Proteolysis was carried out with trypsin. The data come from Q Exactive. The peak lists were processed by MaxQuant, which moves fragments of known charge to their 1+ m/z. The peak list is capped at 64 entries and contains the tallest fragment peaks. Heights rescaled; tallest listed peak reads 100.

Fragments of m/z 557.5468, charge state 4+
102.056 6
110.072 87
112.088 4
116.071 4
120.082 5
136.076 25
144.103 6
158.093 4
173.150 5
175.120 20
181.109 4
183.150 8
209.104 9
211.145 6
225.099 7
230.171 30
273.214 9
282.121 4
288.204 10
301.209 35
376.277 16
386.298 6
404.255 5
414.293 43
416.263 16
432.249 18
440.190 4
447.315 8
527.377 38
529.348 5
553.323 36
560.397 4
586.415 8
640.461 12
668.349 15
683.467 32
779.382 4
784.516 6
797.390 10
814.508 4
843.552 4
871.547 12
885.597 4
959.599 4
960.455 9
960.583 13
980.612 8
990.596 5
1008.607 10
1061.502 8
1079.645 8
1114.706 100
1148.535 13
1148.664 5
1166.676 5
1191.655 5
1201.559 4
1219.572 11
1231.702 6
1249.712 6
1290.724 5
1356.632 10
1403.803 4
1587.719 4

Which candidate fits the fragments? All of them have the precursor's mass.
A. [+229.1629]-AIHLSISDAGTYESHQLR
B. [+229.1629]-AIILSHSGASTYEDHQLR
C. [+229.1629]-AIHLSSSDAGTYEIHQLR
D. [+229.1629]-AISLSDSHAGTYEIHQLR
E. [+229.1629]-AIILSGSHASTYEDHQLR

Choice E, [+229.1629]-AIILSGSHASTYEDHQLR.

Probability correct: 99%
Explained peaks: Imm-E 102.056, Imm-H 110.072, Imm-R-NH3 112.088, Imm-Y 136.076, y1-NH3 158.093, y1 175.120, internal-HA-CO 181.109, internal-HA 209.104, internal-SH 225.099, intact tag 230.171, a1 273.214, internal-GSH 282.121, y2 288.204, b1 301.209, a2 386.298, b2 414.293, y3 416.263, b3 527.377, y4 553.323, b4 640.461, y5 668.349, y6-H2O 779.382, b6 784.516, y6 797.390, a7 843.552, b7 871.547, y7 960.455, a8 980.612, b8-H2O 990.596, b8 1008.607, y8 1061.502, b9 1079.645, y9 1148.535, b10-H2O 1148.664, b10 1166.676, y10-H2O 1201.559, y10 1219.572, b11-H2O 1249.712, y11 1356.632, y14 1587.719